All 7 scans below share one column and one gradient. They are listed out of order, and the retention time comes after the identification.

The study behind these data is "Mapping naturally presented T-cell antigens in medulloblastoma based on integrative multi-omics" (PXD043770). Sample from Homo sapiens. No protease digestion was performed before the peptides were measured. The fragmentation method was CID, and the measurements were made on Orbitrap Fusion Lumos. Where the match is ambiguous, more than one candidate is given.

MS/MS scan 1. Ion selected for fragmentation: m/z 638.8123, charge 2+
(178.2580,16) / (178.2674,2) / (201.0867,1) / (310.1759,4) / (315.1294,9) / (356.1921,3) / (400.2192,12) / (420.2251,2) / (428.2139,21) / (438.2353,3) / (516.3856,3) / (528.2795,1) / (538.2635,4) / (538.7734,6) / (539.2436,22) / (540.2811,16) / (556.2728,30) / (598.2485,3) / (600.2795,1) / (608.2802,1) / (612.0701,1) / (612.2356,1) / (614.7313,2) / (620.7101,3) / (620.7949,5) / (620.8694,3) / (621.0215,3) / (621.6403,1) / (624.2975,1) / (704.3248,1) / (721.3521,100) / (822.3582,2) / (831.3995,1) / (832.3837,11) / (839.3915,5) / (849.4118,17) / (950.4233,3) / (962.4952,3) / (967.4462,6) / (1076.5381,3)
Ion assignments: y6 at 721.3521, b5 at 556.2728, b5-NH3 at 539.2436, b4 at 428.2139, y7 at 849.4118, PGEQK internal at 540.2811, a4 at 400.2192, y7-NH3 at 832.3837, b3 at 315.1294, y9 2+ at 538.7734, b9 at 967.4462, b8 at 839.3915, b5-H2O at 538.2635, y2 at 310.1759, y3 at 438.2353, y9 at 1076.5381, b9-NH3 at 950.4233, NIQ internal at 356.1921, y8 at 962.4952, y3-H2O at 420.2251, b8-NH3 at 822.3582, a5 at 528.2795, y7-H2O at 831.3995, b2 at 201.0867, y5 at 624.2975, y6-NH3 at 704.3248
Interpretation: AENIQPGEQKY (secure, 99%)
Eluted at 31.6 min

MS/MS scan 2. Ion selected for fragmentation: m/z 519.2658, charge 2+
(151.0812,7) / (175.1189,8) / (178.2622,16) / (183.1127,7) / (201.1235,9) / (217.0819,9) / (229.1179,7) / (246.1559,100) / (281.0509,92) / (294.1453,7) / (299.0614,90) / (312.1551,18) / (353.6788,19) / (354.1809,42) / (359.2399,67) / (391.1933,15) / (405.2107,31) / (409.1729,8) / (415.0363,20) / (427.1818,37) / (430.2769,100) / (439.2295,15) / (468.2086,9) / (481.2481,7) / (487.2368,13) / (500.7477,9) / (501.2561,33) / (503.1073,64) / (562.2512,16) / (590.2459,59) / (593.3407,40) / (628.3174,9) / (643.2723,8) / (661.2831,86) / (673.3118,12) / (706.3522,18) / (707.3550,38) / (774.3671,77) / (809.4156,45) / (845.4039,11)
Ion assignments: y4 at 430.2769, y2 at 246.1559, b6-H2O at 661.2831, b7-H2O at 774.3671, y3 at 359.2399, b5-H2O at 590.2459, y7 at 809.4156, y5 at 593.3407, b4-H2O at 427.1818, y7 2+ at 405.2107, b3-H2O at 312.1551, b8-H2O at 845.4039, TD internal at 217.0819, a2 at 201.1235, y1 at 175.1189, b2 at 229.1179
Interpretation: EVTDYAIAR (secure, 99%)
Eluted at 38.5 min

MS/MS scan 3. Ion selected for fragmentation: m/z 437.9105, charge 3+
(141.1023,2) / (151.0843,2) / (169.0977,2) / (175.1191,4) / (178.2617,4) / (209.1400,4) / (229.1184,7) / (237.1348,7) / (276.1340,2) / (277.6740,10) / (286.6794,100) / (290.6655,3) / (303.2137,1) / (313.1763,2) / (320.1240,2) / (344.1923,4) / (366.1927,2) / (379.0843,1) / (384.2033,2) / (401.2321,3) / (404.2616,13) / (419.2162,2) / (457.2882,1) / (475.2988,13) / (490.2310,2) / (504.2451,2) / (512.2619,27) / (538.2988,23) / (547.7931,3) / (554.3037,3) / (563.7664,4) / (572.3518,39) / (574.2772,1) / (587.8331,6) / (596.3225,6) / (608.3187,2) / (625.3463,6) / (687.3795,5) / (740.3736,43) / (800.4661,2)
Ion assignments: y5 2+ at 286.6794, b6 at 740.3736, y5 at 572.3518, b4 at 512.2619, y9 2+ at 538.2988, y3 at 404.2616, y4 at 475.2988, y5-H2O 2+ at 277.6740, b2 at 237.1348, ID internal at 229.1184, b5 at 625.3463, y10 2+ at 587.8331, y6 at 687.3795, y1 at 175.1191, a2 at 209.1400, y6 2+ at 344.1923, b3 at 384.2033, FQID internal at 504.2451, b5-NH3 at 608.3187, b3-H2O at 366.1927, b7 2+ at 419.2162, PA internal at 169.0977, FQ internal at 276.1340, PA-CO internal at 141.1023, y7 at 800.4661, b5 2+ at 313.1763, y2 at 303.2137, y4-H2O at 457.2882
Interpretation: HVFQIDPATKR (secure, 99%)
Eluted at 30.4 min

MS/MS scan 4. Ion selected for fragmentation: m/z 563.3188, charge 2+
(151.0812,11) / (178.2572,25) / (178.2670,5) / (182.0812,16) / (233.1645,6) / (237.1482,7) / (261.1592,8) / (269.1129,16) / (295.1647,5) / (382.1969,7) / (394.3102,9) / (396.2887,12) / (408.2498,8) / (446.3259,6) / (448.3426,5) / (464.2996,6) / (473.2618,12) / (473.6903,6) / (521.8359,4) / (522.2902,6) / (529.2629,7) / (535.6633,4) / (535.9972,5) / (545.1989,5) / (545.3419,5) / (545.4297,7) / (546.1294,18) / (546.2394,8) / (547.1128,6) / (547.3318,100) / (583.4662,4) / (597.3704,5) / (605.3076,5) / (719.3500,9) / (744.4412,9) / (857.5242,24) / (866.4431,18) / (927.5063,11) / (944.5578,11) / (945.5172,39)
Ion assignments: b7 at 857.5242, y1 at 182.0812, y2 at 269.1129, b8 at 944.5578, b6 at 744.4412, y3 at 382.1969, y4 at 529.2629, b5 at 597.3704
Interpretation: DLLRVFLSY (secure, 99%)
Eluted at 91.6 min

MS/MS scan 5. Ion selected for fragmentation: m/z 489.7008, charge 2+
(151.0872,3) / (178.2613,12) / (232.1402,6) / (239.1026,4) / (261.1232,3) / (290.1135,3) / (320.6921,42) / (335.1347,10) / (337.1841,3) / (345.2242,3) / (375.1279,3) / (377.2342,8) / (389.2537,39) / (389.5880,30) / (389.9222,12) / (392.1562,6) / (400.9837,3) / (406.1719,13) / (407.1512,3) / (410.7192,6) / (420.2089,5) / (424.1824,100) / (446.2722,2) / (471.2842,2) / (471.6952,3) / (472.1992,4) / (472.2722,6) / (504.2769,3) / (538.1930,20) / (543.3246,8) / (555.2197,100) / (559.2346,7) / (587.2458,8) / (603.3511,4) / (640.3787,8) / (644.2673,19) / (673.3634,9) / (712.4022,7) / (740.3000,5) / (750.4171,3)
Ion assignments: b5 at 555.2197, y4 at 424.1824, b5-NH3 at 538.1930, y6 at 644.2673, y4-H2O at 406.1719, b3 at 335.1347, y5 at 587.2458, b4 at 392.1562, b7 at 740.3000, y2 at 239.1026, y4-NH3 at 407.1512, b4-NH3 at 375.1279
Interpretation: GNYGYGQGY (secure, 99%)
Eluted at 41.4 min

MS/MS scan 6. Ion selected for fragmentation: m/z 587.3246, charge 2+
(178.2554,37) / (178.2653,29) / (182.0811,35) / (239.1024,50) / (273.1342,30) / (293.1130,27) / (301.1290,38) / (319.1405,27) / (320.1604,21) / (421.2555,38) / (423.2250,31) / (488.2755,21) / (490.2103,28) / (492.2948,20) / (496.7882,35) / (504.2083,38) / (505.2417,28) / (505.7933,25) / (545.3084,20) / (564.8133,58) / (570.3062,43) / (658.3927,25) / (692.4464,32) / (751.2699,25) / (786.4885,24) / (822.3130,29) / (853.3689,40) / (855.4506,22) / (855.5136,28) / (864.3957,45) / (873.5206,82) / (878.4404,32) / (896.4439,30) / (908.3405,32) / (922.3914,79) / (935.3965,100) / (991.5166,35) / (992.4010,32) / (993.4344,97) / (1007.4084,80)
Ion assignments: y7 at 873.5206, b2 at 301.1290, b8 2+ at 496.7882, y1 at 182.0811, a2 at 273.1342, b7 at 855.5136, y2 at 319.1405, y5 at 658.3927, y6 at 786.4885, b8-NH3 2+ at 488.2755, y4 at 545.3084
Interpretation: NWSKILLHY (secure, 99%)
Eluted at 57.5 min

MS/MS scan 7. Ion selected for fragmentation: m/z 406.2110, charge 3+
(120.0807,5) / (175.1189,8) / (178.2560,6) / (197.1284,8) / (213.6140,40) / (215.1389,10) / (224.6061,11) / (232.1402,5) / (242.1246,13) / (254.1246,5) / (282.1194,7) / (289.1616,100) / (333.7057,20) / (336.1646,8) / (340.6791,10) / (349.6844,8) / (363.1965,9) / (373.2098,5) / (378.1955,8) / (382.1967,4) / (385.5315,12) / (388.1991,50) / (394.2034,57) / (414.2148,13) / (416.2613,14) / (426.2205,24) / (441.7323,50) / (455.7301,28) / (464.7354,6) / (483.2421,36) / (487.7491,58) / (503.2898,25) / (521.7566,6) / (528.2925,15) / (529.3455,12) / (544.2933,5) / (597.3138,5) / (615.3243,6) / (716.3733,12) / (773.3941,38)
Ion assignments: y3 at 289.1616, y9 2+ at 487.7491, y4 2+ at 213.6140, b7-H2O at 773.3941, y5 at 483.2421, b8-H2O 2+ at 455.7301, y4 at 426.2205, b4-H2O at 528.2925, y5 2+ at 242.1246, y8 2+ at 414.2148, b6-H2O at 716.3733, a2 at 215.1389, y10 3+ at 363.1965, y7 2+ at 336.1646, y1 at 175.1189, b8 2+ at 464.7354, b10 2+ at 521.7566, b5-H2O at 615.3243, y10 2+ at 544.2933, y2 at 232.1402, imm F at 120.0807
Interpretation: ELFRSTGHGGR (secure, 99%)
Eluted at 19.0 min